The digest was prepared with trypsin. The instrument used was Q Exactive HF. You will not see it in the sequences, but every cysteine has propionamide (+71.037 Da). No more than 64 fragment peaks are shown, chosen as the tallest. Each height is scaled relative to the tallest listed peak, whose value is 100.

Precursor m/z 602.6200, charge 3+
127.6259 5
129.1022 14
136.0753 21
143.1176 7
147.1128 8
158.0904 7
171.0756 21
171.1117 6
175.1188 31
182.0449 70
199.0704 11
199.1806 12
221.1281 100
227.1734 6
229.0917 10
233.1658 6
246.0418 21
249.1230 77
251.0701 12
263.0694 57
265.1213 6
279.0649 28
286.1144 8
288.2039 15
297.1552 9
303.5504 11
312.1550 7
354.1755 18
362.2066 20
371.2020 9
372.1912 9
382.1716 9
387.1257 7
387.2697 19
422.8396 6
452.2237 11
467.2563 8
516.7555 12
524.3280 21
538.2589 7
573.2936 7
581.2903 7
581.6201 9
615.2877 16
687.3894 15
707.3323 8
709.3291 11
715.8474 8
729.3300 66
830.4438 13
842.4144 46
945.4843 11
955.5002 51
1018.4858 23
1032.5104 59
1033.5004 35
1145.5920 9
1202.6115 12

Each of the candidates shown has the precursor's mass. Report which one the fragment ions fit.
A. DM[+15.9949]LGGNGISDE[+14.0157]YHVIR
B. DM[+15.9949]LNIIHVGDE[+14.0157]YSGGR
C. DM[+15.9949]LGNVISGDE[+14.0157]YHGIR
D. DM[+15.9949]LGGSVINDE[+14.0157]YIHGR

Candidate A.

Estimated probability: 90%
Annotation: y(8) at 1032.5104 | b(2) at 263.0694 | y(1) at 175.1188 | y(4) at 524.3280 | immonium Y at 136.0753 | y(3) at 387.2697 | y(5) at 687.3894 | y(2) at 288.2039 | y(6) at 830.4438 | y(8)^2+ at 516.7555 | y(10) at 1202.6115 | b(2)-CH4SO at 199.0704 | y(7) at 945.4843 | internal GGN at 229.0917 | y(9) at 1145.5920 | precursor-CH4SO^3+ M+1 at 581.6201 | y(13)-NH3^2+ at 707.3323 | internal GGNG at 286.1144 | y(13)^2+ at 715.8474 | y(9)^2+ at 573.2936 | precursor-CH4SO^3+ at 581.2903 | y(1)-NH3 at 158.0904 | b(3)-CH4SO at 312.1550